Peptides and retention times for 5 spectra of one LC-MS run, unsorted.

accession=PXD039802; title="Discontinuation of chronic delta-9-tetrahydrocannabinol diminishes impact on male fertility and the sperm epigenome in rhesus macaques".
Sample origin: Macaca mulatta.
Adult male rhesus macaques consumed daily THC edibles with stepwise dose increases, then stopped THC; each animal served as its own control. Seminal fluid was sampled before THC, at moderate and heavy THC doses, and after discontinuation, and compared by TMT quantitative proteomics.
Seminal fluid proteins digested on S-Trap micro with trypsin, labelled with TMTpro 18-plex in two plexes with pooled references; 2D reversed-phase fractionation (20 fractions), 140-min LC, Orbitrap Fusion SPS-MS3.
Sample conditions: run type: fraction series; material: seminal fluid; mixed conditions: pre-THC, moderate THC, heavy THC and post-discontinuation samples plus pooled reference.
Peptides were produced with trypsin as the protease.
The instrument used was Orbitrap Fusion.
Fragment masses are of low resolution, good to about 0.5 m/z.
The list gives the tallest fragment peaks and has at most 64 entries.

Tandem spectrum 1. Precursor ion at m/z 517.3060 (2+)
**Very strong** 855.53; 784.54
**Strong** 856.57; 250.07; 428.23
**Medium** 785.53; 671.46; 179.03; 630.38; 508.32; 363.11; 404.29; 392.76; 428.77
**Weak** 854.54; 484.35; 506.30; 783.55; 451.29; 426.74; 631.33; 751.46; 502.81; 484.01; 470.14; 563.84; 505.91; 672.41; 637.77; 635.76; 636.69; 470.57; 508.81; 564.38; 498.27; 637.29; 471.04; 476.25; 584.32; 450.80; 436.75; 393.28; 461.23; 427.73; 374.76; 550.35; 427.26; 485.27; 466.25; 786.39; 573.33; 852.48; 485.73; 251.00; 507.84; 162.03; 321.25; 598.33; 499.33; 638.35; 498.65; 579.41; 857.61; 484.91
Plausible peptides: {"[TMTpro]-VGPLLAC[Carbamidomethyl]": 0.99}
Ions assigned: 179.03 y1 | 250.07 y2 | 363.11 y3 | 476.25 y4 | 630.38 y6 | 404.29 b1 | 671.46 b4 | 784.54 b5 | 855.53 b6 | 508.32 precursor-H2O++ | 631.33 y6 13C | 672.41 b4 13C | 785.53 b5 13C | 856.57 b6 13C
Retention time: 84.3 min

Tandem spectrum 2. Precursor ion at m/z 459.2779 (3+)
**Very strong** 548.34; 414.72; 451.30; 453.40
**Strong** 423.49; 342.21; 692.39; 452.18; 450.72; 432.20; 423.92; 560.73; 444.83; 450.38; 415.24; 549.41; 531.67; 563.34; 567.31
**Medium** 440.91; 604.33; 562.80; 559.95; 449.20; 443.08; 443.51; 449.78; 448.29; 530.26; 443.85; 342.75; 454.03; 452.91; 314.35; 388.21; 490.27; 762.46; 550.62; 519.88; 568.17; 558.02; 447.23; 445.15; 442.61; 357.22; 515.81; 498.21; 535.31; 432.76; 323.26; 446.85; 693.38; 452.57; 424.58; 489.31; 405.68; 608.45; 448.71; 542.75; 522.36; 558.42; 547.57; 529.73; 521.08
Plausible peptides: {"[TMTpro]-ALHSDPK[TMTpro]": 0.85, "none of these": 0.15}
Ions assigned: 451.30 y1 | 548.34 y2 | 489.31 b2 | 357.22 b4++ | 414.72 b5++ | 453.40 precursor-H2O+++ | 452.18 y1 13C | 549.41 y2 13C
Retention time: 36.0 min

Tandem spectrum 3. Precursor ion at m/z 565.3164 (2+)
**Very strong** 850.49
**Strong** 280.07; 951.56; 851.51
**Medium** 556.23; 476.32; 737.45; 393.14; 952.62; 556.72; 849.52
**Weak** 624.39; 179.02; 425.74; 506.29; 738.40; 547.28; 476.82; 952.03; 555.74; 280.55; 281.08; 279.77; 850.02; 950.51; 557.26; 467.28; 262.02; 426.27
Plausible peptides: {"[TMTpro]-GYVLITC[Carbamidomethyl]": 0.98}
Ions assigned: 179.02 y1 | 280.07 y2 | 393.14 y3 | 506.29 y4 | 624.39 b3 | 737.45 b4 | 850.49 b5 | 951.56 b6 | 556.23 precursor-H2O++ | 738.40 b4 13C | 851.51 b5 13C
Retention time: 84.6 min

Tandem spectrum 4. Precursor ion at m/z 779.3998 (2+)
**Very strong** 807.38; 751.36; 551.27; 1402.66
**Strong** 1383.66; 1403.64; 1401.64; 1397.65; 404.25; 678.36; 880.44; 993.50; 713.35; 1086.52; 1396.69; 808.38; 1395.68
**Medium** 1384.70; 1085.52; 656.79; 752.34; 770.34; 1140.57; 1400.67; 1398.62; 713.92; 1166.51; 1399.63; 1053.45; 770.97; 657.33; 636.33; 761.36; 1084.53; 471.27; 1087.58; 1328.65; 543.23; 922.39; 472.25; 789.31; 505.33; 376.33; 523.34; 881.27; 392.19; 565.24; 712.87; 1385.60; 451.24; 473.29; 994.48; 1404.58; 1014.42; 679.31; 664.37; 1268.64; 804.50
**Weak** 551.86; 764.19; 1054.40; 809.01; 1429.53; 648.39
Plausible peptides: {"[TMTpro]-SIMDELFQDR": 0.99}
Ions assigned: 565.24 y4 | 678.36 y5 | 807.38 y6 | 404.25 y6++ | 922.39 y7 | 1053.45 y8 | 1166.51 y9 | 392.19 b1 | 505.33 b2 | 636.33 b3 | 751.36 b4 | 880.44 b5 | 993.50 b6 | 1140.57 b7 | 1268.64 b8 | 1383.66 b9 | 770.34 precursor-H2O++ | 679.31 y5 13C | 752.34 b4 13C | 808.38 y6 13C | 881.27 b5 13C | 994.48 b6 13C | 1054.40 y8 13C | 1384.70 b9 13C
Retention time: 97.7 min

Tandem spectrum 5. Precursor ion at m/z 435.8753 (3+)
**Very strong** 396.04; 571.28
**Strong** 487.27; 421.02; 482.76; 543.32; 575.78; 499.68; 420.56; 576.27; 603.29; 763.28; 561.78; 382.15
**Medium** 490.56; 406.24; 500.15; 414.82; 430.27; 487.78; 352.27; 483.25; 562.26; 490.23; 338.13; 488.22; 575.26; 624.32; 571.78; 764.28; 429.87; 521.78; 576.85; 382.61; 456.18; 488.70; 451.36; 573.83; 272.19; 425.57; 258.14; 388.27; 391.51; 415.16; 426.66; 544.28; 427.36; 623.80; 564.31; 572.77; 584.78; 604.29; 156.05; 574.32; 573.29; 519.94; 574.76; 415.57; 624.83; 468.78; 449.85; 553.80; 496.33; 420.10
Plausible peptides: {"[TMTpro]-THC[Carbamidomethyl]FNWH": 0.99}
Ions assigned: 156.05 y1 | 456.18 y3 | 603.29 y4 | 763.28 y5 | 382.15 y5++ | 406.24 b1 | 543.32 b2 | 272.19 b2++ | 352.27 b3++ | 482.76 b5++ | 575.78 b6++ | 544.28 b2 13C | 604.29 y4 13C | 764.28 y5 13C
Retention time: 46.0 min